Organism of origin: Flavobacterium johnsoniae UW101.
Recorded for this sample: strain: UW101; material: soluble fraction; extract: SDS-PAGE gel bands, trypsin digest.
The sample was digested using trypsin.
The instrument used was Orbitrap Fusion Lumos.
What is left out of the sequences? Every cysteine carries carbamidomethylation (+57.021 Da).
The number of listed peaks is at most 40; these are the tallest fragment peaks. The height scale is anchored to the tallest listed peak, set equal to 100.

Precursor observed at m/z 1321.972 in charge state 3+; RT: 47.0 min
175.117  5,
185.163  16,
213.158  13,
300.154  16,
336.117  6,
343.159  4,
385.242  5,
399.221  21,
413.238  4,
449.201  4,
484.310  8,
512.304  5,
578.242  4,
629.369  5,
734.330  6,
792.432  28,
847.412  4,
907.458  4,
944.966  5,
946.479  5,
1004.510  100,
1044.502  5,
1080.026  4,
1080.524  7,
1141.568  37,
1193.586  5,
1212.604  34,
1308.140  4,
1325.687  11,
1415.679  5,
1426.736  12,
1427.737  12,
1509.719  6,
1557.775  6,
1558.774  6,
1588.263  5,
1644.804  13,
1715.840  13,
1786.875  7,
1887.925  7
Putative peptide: VIEGLYDGVSTSELDNLAAETAASMTIAHPDYAQLAAR
Probability: 99%
Next best: none in contention
Theoretical neutral mass: 3962.9208 Da | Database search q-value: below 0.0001 | Source protein: Ribonucleoside-diphosphate reductase (Fjoh_0521, A5FMM0) | Location: 42-79 | Species: Flavobacterium johnsoniae | Order not fixed by the main ion series: V1-I2, E3-G4, Y6-G8, S10-T11, S12-D15, N16-L17, A19-E20, A33-A37
Peak annotations:
175.117  5 (y1),
185.163  16 (a2),
213.158  13 (b2),
300.154  16 (int(IEG)),
336.117  6 (int(YDG)),
343.159  4 (int(LDN)),
385.242  5 (unknown),
399.221  21 (b4),
413.238  4 (int(IEGL)),
449.201  4 (int(GLYD)),
484.310  8 (a5),
512.304  5 (b5),
578.242  4 (unknown),
629.369  5 (y6),
734.330  6 (unknown),
792.432  28 (y7),
847.412  4 (b8),
907.458  4 (y8),
944.966  5 (unknown),
946.479  5 (b9),
1004.510  100 (y9),
1044.502  5 (y20^2+),
1080.026  4 (y21^2+),
1080.524  7 (y21^2+ isotope),
1141.568  37 (y10),
1193.586  5 (y23^2+),
1212.604  34 (y11),
1308.140  4 (unknown),
1325.687  11 (y12),
1415.679  5 (y27^2+),
1426.736  12 (y13),
1427.737  12 (y13 isotope),
1509.719  6 (y29^2+),
1557.775  6 (y14),
1558.774  6 (y14 isotope),
1588.263  5 (unknown),
1644.804  13 (y15),
1715.840  13 (y16),
1786.875  7 (y17),
1887.925  7 (y18)